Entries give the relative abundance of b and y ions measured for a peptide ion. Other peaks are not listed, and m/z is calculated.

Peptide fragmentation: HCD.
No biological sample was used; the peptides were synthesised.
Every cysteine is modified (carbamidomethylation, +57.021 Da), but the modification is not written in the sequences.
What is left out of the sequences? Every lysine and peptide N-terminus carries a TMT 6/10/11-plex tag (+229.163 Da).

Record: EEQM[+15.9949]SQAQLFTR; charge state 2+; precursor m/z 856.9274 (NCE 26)
{175.119, 6270} [y1]
{276.167, 2686} [y2]
{359.213, 8804} [b1]
{423.235, 4031} [y3]
{488.255, 10000} [b2]
{536.319, 1940} [y4]
{616.314, 6719} [b3]
{664.378, 2239} [y5]
{735.415, 3135} [y6]
{763.349, 2686} [b4]
{863.473, 3284} [y7]
{950.505, 5371} [y8]
{978.440, 2537} [b6]
{1049.477, 3135} [b7]
{1097.541, 1791} [y9]
{1177.536, 3582} [b8]
{1225.599, 4180} [y10]
{1354.642, 4626} [y11]
{1437.688, 1493} [b10]
{1538.736, 2537} [b11]

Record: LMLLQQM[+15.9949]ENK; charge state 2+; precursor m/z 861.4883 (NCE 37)
{343.254, 8398} [b1]
{376.276, 2900} [y1]
{474.295, 10000} [b2]
{490.319, 3301} [y2]
{587.379, 8301} [b3]
{619.361, 2100} [y3]
{700.463, 4900} [b4]
{766.397, 300} [y4]
{828.521, 3501} [b5]
{894.455, 300} [y5]
{956.580, 1899} [b6]
{1022.514, 200} [y6]
{1135.598, 200} [y7]

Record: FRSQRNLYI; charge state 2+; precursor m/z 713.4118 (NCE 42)
{132.102, 3333} [y1]
{295.165, 7036} [y2]
{374.719, 2593} [b4++]
{377.239, 6294} [b1]
{452.769, 10000} [b5++]
{509.791, 8521} [b6++]
{533.340, 3704} [b2]
{566.333, 4443} [b7++]
{620.372, 3333} [b3]
{647.865, 8149} [b8++]
{678.393, 1852} [y5]
{748.430, 5186} [b4]
{806.452, 2964} [y6]
{893.484, 6665} [y7]

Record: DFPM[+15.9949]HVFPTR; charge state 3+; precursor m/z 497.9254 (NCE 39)
{175.119, 3201} [y1]
{187.113, 100} [y3++]
{276.167, 300} [y2]
{345.197, 3799} [b1]
{373.219, 4099} [y3]
{378.711, 1500} [y6++]
{437.210, 1300} [b5++]
{486.744, 200} [b6++]
{492.266, 10000} [b2]
{500.755, 100} [y8++]
{520.288, 9800} [y4]
{589.318, 1801} [b3]
{619.356, 5698} [y5]
{736.354, 2500} [b4]
{756.415, 1600} [y6]
{873.413, 100} [b5]

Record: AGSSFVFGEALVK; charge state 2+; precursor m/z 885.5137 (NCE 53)
{301.207, 7900} [b1]
{358.229, 6099} [b2]
{376.276, 4800} [y1]
{445.261, 8398} [b3]
{475.344, 1400} [y2]
{532.293, 10000} [b4]
{588.428, 200} [y3]
{659.465, 200} [y4]
{679.361, 5200} [b5]
{778.430, 2000} [b6]
{925.498, 600} [b7]
{982.520, 400} [b8]
{1111.562, 200} [b9]